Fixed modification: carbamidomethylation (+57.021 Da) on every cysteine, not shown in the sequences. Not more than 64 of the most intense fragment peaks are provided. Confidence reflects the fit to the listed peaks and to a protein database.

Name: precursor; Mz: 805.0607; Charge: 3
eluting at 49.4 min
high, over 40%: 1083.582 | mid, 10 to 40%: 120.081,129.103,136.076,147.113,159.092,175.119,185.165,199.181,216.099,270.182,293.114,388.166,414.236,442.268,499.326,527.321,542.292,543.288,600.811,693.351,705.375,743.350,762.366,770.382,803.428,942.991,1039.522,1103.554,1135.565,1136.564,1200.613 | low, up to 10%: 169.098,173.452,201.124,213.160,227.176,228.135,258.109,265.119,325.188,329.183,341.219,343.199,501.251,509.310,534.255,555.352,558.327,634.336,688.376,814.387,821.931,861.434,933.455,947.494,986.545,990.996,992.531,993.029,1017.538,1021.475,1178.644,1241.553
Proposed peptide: ANYFAHHVDAVSDPALAVSICR
Confidence in the match: 60%
Observed mass: 2412.160 Da
Fragment assignments: y1 = 175.119 | y5 = 634.336 | y6 = 705.375 | y9 = 986.545 | y10-H2O = 1083.582 | y10-H2O++ = 542.292 | imm. F = 120.081 | imm. Y = 136.076

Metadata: Conditions of this sample: organism: mouse cecal microbiota; treatment: 100% U-13C glucose labelling; medium: deoxygenated M9 medium with 0.3 g/L sodium thioglycolate; setting: anaerobic incubation. Digest: trypsin. The instrument in this experiment was Orbitrap Fusion Lumos; ions were fragmented by HCD.